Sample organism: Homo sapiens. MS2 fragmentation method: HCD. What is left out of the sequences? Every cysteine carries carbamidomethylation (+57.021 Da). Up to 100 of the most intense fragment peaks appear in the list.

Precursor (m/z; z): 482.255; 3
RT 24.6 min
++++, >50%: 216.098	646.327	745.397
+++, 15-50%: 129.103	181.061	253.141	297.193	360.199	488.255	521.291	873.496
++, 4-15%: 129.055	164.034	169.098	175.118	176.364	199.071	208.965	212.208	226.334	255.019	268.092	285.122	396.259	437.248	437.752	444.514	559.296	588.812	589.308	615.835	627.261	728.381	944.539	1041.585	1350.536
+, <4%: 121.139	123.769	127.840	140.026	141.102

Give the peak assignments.
ion	m/z
internal PA-CO	141.102
internal PA	169.098
y1	175.118
b2-NH3	199.071
b2	216.098
b3-H2O	285.122
internal PAK	297.193
y3	360.199
internal PAKV	396.259
y8++	437.248
y8++ isotope	437.752
y4	488.255
y10++	521.291
y5	559.296
y6	646.327
y7-NH3	728.381
y7	745.397
y8	873.496
y9	944.539
y10	1041.585

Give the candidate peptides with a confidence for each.
#1 SQSTPAKVSAQGQR (confidence 0.99)